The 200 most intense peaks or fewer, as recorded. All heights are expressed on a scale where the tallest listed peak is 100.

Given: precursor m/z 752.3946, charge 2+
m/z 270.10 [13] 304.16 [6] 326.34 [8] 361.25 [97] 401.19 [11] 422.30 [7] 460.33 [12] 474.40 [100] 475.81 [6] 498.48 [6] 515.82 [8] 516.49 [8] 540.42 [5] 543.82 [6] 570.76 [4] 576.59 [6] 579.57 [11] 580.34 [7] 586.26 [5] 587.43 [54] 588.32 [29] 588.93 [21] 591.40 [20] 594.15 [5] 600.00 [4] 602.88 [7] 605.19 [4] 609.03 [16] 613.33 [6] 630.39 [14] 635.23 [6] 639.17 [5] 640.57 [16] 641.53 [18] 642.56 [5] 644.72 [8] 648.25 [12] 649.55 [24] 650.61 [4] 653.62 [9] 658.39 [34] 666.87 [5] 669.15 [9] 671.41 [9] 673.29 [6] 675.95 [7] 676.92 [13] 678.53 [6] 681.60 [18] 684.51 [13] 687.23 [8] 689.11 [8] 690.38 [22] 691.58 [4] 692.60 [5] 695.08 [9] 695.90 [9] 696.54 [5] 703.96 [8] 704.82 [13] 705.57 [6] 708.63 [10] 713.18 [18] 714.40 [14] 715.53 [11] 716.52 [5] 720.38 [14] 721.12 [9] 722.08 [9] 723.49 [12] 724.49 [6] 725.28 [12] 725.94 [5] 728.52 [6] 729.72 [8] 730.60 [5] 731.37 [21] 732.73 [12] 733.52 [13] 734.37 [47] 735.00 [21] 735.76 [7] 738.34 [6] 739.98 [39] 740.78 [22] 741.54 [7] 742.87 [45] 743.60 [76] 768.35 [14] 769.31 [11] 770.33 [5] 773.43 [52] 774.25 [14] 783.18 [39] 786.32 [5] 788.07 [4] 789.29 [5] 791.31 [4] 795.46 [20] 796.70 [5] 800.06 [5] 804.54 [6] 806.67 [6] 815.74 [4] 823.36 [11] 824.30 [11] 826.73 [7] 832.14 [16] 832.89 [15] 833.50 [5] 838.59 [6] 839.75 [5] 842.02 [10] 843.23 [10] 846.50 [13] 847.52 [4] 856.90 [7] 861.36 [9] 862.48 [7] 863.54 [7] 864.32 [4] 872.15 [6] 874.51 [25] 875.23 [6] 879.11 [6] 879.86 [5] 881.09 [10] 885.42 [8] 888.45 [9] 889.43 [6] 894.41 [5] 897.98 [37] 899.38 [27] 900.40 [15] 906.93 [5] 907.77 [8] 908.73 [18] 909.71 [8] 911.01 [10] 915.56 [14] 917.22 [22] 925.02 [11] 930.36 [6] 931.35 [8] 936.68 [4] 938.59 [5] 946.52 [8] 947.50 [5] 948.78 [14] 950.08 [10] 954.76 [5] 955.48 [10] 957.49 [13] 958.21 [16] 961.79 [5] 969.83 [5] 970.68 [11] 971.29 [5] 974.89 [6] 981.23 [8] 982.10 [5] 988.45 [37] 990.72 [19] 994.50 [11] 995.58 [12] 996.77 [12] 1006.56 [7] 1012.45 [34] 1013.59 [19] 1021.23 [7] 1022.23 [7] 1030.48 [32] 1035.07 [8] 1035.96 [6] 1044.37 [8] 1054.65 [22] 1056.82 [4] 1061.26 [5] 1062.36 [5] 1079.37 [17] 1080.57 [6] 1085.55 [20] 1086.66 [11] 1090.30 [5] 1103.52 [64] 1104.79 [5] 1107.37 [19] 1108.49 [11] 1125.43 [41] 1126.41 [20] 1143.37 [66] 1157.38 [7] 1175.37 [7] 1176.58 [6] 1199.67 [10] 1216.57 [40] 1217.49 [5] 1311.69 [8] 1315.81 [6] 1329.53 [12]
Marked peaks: 304.16 y2 +ER, 361.25 y3 +G, 474.40 y4 +I, 587.43 y5 +I, 773.43 y6 +W, 874.51 y7 +T, 988.45 y8 +N, 1103.52 y9 +D, 1216.57 y10 +L, 609.03 y10²⁺, 658.39 y11²⁺ +V, 401.19 b4, 630.39 b6 +DN, 731.37 b7 +T, 1030.48 b9 +WI, 1143.37 b10 +I, 1329.53 b12 +GE, 270.10 b3-H2O, 613.33 b6-NH3, 899.38 b8-H2O, 1012.45 b9-H2O, 1311.69 b12-H2O, 743.60 parent-H2O²⁺, 774.25 y6+i, 1013.59 b9-H2O+i, 1217.49 y10+i
Likeliest peptide: STVLDNTWIIGER 0.99
Explained intensity: 33%
Precursor neutral mass: 1502.775 Da

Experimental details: The study covers Bathymodiolus thermophilus and Bathymodiolus azoricus. Experimental condition: material: gill tissue. Cleaved with trypsin. Fragment tolerance: 0.5 m/z.